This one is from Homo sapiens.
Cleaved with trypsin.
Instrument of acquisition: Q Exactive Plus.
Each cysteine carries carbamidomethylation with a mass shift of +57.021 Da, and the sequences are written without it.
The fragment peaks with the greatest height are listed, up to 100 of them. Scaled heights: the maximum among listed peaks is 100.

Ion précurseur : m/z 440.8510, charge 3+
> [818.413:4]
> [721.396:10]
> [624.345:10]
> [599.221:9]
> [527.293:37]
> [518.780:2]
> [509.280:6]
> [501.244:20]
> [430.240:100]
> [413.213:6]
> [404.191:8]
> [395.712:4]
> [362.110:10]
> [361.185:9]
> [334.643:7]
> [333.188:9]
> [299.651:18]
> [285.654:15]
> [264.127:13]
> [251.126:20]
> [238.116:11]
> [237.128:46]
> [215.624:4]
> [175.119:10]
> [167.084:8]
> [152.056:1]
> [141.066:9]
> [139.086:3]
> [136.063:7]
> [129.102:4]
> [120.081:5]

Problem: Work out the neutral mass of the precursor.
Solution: 1319.531 Da, calculated as (m/z − 1.00728) × 3.

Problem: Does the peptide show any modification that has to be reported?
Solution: Yes, it has phosphorylation on S1 and phosphorylation on S5.

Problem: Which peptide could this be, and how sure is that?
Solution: S[Phospho]APPS[Phospho]PPPPGTR
Probability correct: 0.99
Other candidates: none

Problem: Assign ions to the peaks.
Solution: y4 = 430.24, y5 = 527.29, b3-H3PO4 = 238.12, y6 = 624.35, y7 = 721.40, int(PPS[Phospho]) = 362.11, y1 = 175.12, b6-H3PO4 = 599.22, b2-H3PO4 = 141.07, y3 = 333.19, y4-NH3 = 413.21, y5-H2O = 509.28, y4 2+ = 215.62, y8-H3PO4 2+ = 395.71

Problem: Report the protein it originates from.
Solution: G-protein-signaling modulator 3 (GPSM3, Q9Y4H4), residues 35 to 46.

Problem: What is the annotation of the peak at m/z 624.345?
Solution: Identity of m/z 624.345: y6 - the last 6 residues (PPPGTR), charge 1+.

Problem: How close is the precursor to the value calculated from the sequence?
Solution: Expected m/z 440.8510; deviation 0.0 ppm.

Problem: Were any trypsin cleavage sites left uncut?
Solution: No missed sites.